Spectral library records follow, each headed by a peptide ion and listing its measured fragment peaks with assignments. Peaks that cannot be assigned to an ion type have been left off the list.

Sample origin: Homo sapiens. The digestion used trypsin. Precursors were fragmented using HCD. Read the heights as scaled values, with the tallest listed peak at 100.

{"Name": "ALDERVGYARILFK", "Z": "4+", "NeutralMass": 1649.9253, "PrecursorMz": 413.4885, "ions": [[101.108,1,"Imm-K"],[102.055,1,"Imm-E"],[120.081,35,"Imm-F"],[129.102,44,"y1-H2O"],[130.086,37,"y1-NH3"],[136.076,6,"Imm-Y"],[147.113,28,"y1"],[157.134,77,"a2"],[185.129,12,"b2"],[201.124,2,"int. LD-CO"],[217.082,3,"int. DE-CO"],[229.118,2,"int. LD"],[245.075,2,"int. DE"],[276.170,2,"y2-H2O"],[294.182,8,"y2"],[401.179,4,"int. DER"],[408.253,6,"y10 3+"],[451.266,63,"y11 3+"],[484.289,4,"y8 2+"],[489.609,100,"y12 3+"],[527.304,32,"y13 3+"],[533.823,2,"y9 2+"],[667.881,3,"y11-NH3 2+"],[676.392,4,"y11 2+"],[724.904,2,"y12-H2O 2+"],[725.396,5,"y12-NH3 2+"],[730.459,2,"y6-NH3"],[733.908,9,"y12 2+"]]}
Est. probability: 0.99

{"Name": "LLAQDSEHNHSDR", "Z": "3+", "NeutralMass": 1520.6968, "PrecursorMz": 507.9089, "ions": [[110.072,4,"Imm-H"],[157.134,3,"int. LA-CO"],[175.120,22,"y1"],[185.129,2,"int. LA"],[199.181,69,"a2"],[200.104,10,"int. AQ"],[227.176,25,"b2"],[244.094,3,"int. QD"],[252.111,2,"int. HN"],[290.147,4,"y2"],[298.213,2,"b3"],[315.131,6,"int. AQD"],[374.662,2,"y6-NH3 2+"],[377.179,14,"y3"],[383.174,10,"y6 2+"],[402.164,1,"int. AQDS"],[438.690,2,"y7-H2O 2+"],[447.696,1,"y7 2+"],[468.183,1,"int. SEHN"],[469.168,1,"int. DSEH"],[482.206,2,"y8-H2O 2+"],[482.702,2,"y8-NH3 2+"],[491.212,21,"y8 2+"],[496.230,1,"y4-H2O"],[514.239,18,"y4"],[539.720,3,"y9-H2O 2+"],[540.214,6,"y9-NH3 2+"],[548.726,25,"y9 2+"],[603.750,13,"y10-H2O 2+"],[604.244,32,"y10-NH3 2+"],[611.256,4,"y5-NH3"],[612.755,12,"y10 2+"],[628.282,24,"y5"],[639.269,11,"y11-H2O 2+"],[639.764,16,"y11-NH3 2+"],[648.274,100,"y11 2+"],[695.811,2,"y12-H2O 2+"],[696.305,4,"y12-NH3 2+"],[704.816,21,"y12 2+"],[748.317,2,"y6-NH3"],[765.341,22,"y6"],[876.374,1,"y7-H2O"],[894.384,6,"y7"],[963.404,1,"y8-H2O"],[964.395,2,"y8-NH3"],[981.416,12,"y8"],[1078.435,2,"y9-H2O"],[1079.420,3,"y9-NH3"],[1096.444,19,"y9"],[1224.507,1,"y10"]]}
Est. probability: 0.99

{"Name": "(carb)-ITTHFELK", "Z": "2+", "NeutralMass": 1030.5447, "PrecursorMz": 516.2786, "ions": [[120.081,11,"Imm-F"],[129.102,100,"a1"],[130.086,22,"y1-NH3"],[147.113,36,"y1"],[157.097,17,"b1"],[185.092,3,"int. TT-H2O"],[203.103,4,"int. TT"],[239.114,8,"int. TH"],[240.135,7,"b2-H2O"],[242.186,6,"y2-H2O"],[258.144,5,"b2"],[260.197,28,"y2"],[277.118,6,"int. FE"],[285.136,6,"int. HF"],[337.187,8,"y5 2+"],[340.161,9,"int. TTH"],[341.181,3,"b3-H2O"],[371.229,5,"y3-H2O"],[386.184,5,"int. THF"],[387.711,7,"y6 2+"],[389.240,3,"y3"],[396.166,5,"int. HFE-H2O"],[414.177,8,"int. HFE"],[438.234,14,"y7 2+"],[443.225,4,"b7 2+"],[468.256,4,"a4"],[487.229,8,"int. TTHF"],[496.252,4,"b4"],[527.262,7,"int. HFEL"],[536.309,18,"y4"],[643.318,4,"b5"],[673.367,22,"y5"],[744.366,3,"a6"],[772.361,8,"b6"],[774.414,24,"y6"],[857.453,6,"y7-H2O"],[875.463,38,"y7"],[885.441,14,"b7"]]}
Est. probability: 0.99

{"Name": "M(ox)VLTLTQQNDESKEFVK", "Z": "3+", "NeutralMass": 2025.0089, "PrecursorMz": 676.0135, "ions": [[101.072,8,"Imm-Q"],[102.056,5,"Imm-E"],[120.081,17,"Imm-F"],[129.103,21,"y1-H2O"],[130.087,14,"y1-NH3"],[147.113,25,"y1"],[183.113,7,"b2-CH4SO"],[197.129,4,"y3 2+"],[219.117,100,"a2"],[246.182,5,"y2"],[247.112,40,"b2"],[296.197,12,"b3-CH4SO"],[360.196,35,"b3"],[393.251,9,"y3"],[405.213,10,"int. KEF"],[461.245,8,"b4"],[522.291,4,"y4"],[654.678,21,"p-CH4SO 3+"],[657.362,9,"b6-H2O"],[667.818,10,"y11-NH3 2+"],[726.853,26,"y12 2+"],[737.420,8,"y6"],[774.881,4,"y13-NH3 2+"],[783.397,21,"y13 2+"],[825.408,8,"y14-NH3 2+"],[833.918,31,"y14 2+"],[834.418,35,"y14 2+ 13C"],[866.463,3,"y7"],[881.956,10,"y15-NH3 2+"],[890.462,47,"y15 2+"],[939.998,4,"y16 2+"],[1095.531,11,"y9"],[1223.588,12,"y10"]]}
Est. probability: 0.99